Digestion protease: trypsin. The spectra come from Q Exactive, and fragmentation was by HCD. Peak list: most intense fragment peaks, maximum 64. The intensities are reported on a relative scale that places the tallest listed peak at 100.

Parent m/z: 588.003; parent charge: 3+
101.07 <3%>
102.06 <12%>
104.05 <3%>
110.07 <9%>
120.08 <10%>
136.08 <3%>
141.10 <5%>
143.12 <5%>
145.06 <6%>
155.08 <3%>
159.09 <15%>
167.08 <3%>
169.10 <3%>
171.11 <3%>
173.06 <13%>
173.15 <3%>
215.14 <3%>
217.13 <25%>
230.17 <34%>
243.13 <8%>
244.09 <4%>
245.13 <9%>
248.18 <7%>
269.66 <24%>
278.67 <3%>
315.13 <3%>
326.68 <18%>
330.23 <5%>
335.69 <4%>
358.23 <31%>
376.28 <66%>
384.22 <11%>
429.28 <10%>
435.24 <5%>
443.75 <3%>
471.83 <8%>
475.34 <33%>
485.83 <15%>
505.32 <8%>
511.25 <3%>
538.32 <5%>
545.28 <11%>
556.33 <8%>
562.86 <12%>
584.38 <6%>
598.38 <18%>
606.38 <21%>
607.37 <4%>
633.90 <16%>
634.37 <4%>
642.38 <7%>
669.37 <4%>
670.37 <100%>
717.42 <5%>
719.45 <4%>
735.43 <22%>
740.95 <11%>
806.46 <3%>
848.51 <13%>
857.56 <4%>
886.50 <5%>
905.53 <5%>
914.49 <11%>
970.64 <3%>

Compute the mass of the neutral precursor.
1760.987 Da, the result of (m/z minus 1.00728) times 3.

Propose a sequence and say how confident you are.
1) (tmt)-QPTNPFLEMVK(tmt): confident

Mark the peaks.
{"imm Q": 101.07, "imm E": 102.06, "imm M": 104.05, "imm F": 120.08, "internal-LE-28": 215.14, "internal-PF-28": 217.13, "intact tag": 230.17, "internal-LE": 243.13, "internal-PF": 245.13, "a1": 330.23, "b1": 358.23, "y1": 376.28, "y2": 475.34, "b3-18": 538.32, "b3": 556.33, "y3": 606.38, "a4": 642.38, "b4": 670.37, "y4-18": 717.42, "y4": 735.43, "y5": 848.51, "a6": 886.50, "b6": 914.49}

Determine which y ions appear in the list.
y1, y2, y3, y4 and y5.

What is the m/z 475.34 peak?
For m/z 475.34, the assignment is y2: the last 2 residues (VK), charge 1+.

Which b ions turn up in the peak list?
b1, b3, b4 and b6.